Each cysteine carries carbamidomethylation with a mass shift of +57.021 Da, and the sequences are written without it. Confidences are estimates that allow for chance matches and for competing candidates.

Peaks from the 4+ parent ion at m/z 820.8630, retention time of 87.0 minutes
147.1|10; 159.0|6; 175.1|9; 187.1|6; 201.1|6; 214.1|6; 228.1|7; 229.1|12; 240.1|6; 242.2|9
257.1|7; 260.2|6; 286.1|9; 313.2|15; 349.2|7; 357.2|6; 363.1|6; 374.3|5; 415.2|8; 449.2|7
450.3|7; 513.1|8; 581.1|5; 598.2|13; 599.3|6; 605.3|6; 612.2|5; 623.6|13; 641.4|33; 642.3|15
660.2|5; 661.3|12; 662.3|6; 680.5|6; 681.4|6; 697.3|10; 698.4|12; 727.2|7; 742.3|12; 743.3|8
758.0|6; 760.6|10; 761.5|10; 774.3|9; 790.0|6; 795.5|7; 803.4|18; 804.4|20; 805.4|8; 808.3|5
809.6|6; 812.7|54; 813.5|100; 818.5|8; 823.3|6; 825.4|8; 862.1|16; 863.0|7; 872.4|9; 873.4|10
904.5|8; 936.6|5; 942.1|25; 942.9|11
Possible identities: {"QLAPGMVQQMQSVCSDCN[Deamidated]GEGEVINEKDR": "85%"}
Monoisotopic mass: 3279.4264 Da; Precursor mass error: -1.1 ppm; Intensity explained: 40%; Cleavages seen: 11 of 28; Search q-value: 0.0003; Taxon: Mus musculus; Measured neutral mass: 3279.423 Da
Matched peaks: 175.1 y1, 214.1 a2, 242.2 b2, 313.2 b3, 449.2 b5-H2O, 450.3 b5-NH3, 598.2 b6, 599.3 b6 13C, 661.3 y5, 662.3 y5 13C, 697.3 b7, 774.3 y6, 808.3 b8-NH3, 813.5 y21-H2O+++, 818.5 y14++, 823.3 b15++, 825.4 b8, 862.1 y15++ or y22+++, 873.4 y7, 942.1 y16++

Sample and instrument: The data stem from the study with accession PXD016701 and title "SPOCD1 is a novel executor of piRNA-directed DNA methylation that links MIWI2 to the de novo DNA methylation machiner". Sample source (organism): Mus musculus. The sample: material: foetal testis; time: embryonic day 16.5; genotype: Spocd1 HA-tagged (Spocd1HA/+); treatment: benzonase; extract: anti-HA immunoprecipitation. Proteolysis: trypsin. For these measurements the instrument was Orbitrap Fusion Lumos and fragmentation was done by HCD. Fragment tolerance: 0.5 m/z.